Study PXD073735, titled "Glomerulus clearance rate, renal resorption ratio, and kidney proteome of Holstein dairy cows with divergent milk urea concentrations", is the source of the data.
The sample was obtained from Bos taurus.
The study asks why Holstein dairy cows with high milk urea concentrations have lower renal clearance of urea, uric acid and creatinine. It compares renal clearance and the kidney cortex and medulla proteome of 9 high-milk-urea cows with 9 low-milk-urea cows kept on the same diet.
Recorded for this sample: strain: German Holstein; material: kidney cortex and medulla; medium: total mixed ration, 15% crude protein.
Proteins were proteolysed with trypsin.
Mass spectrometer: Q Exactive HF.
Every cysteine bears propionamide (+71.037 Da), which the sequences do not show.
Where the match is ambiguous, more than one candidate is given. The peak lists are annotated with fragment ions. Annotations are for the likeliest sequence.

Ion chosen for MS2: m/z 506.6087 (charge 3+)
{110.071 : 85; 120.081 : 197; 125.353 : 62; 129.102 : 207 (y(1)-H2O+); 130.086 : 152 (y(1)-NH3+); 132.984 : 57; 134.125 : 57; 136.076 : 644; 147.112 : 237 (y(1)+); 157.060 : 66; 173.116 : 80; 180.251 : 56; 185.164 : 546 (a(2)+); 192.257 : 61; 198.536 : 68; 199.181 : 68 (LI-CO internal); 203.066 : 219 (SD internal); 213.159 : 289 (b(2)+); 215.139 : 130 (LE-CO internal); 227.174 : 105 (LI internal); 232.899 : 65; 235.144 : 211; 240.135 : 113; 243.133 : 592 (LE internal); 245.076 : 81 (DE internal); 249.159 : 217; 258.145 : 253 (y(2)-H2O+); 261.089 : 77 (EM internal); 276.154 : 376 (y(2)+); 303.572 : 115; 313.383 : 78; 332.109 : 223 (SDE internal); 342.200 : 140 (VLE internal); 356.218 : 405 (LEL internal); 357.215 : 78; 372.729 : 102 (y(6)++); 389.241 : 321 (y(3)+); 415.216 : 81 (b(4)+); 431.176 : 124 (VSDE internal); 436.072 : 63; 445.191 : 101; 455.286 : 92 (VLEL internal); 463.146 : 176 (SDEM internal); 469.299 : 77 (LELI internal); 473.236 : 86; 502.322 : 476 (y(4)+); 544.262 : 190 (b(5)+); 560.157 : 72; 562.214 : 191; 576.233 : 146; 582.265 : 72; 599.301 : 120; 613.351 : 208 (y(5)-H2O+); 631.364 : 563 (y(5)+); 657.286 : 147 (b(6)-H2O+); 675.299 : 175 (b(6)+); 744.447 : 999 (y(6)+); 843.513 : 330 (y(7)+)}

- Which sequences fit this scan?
  1. LVSDEMVLELIEK (0.99)